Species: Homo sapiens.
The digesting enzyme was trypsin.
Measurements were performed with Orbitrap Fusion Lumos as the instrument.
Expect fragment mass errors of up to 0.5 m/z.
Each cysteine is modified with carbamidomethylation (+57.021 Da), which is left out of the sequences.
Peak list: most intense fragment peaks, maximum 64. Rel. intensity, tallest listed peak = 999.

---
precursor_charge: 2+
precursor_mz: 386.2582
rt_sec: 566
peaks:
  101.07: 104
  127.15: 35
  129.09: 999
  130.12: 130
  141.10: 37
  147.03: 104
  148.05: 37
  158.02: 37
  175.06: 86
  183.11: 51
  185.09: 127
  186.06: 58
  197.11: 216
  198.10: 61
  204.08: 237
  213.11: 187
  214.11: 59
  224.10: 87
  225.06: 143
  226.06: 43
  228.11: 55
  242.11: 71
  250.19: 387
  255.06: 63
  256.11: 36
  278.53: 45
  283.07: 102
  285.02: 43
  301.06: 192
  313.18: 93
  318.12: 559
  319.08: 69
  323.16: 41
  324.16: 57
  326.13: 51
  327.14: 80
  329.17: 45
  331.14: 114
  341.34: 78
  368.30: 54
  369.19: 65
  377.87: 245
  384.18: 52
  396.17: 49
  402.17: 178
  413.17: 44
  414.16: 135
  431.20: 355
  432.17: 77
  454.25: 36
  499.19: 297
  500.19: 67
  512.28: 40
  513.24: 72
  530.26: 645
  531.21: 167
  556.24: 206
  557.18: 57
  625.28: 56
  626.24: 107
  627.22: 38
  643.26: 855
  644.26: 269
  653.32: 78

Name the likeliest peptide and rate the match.
KLVINGK (high, 99%)

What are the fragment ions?
147.03 y1 | 204.08 y2 | 318.12 y3 | 431.20 y4 | 530.26 y5 | 643.26 y6 | 242.11 b2 | 341.34 b3 | 454.25 b4 | 129.09 y1-H2O | 301.06 y3-NH3 | 413.17 y4-H2O | 414.16 y4-NH3 | 512.28 y5-H2O | 513.24 y5-NH3 | 224.10 b2-H2O | 225.06 b2-NH3 | 323.16 b3-H2O | 324.16 b3-NH3 | 101.07 a1 | 313.18 a3 | 432.17 y4 13C | 531.21 y5 13C | 644.26 y6 13C

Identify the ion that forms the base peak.
The annotation at m/z 129.09 is y1-H2O, which stands for the last residue (K), charge 1+ after loss of water.

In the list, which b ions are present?
b2, b3 and b4.

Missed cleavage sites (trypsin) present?
1: after K1.

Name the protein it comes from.
Immunoglobulin G-binding protein G (spg, P06654, Streptococcus sp.), residues 300 to 306.